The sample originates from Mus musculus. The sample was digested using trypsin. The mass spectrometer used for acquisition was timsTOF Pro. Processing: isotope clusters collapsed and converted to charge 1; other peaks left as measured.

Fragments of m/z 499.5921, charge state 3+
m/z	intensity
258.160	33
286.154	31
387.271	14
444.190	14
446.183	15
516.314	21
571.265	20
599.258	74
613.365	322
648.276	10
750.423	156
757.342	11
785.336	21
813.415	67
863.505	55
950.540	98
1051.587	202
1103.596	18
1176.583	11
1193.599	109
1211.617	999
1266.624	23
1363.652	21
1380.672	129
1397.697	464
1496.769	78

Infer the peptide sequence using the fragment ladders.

Charge 3+ and m/z 499.5921 put the neutral mass of the precursor at 1495.754 Da.

y ladder from the C-terminus, baseline water + proton = 19.018:
y? 387.271: +368.253 = unidentified residues
y? 516.314: +129.043 = E
y? 613.365: +97.051 = P
y? 750.423: +137.058 = H
y? 863.505: +113.082 = L/I
y? 950.540: +87.035 = S
y? 1051.587: +101.047 = T
y? 1211.617: +160.030 = C(+57.02)
y? 1397.697: +186.080 = W
Delta mass, final y ion to intact peptide (MH+): 99.06 = V

The b ions, taken from the N-terminus, build up from a proton (1.007):
b2 286.154: +285.147 = a gap, perhaps E + R, or V + W
b3 446.183: +160.029 = C(+57.02)

Together the steps give VWC(cam)TSLHPE[gap 368.253], with each open stretch written as its mass. L stands for leucine or isoleucine, which have the same mass.

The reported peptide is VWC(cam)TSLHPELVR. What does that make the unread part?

368.253: LVR, 368.254 by calculation
The peptide's calculated mass is 1495.761 Da.

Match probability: 0.99
Assigned peaks: y3 (387.271), y4 (516.314), y5 (613.365), y6 (750.423), y7 (863.505), y8 (950.540), y9 (1051.587), y10 (1211.617), y11 (1397.697), b2 (286.154), b3 (446.183), y10-H2O (1193.599), y11-NH3 (1380.672), a2 (258.160), prec (1496.769)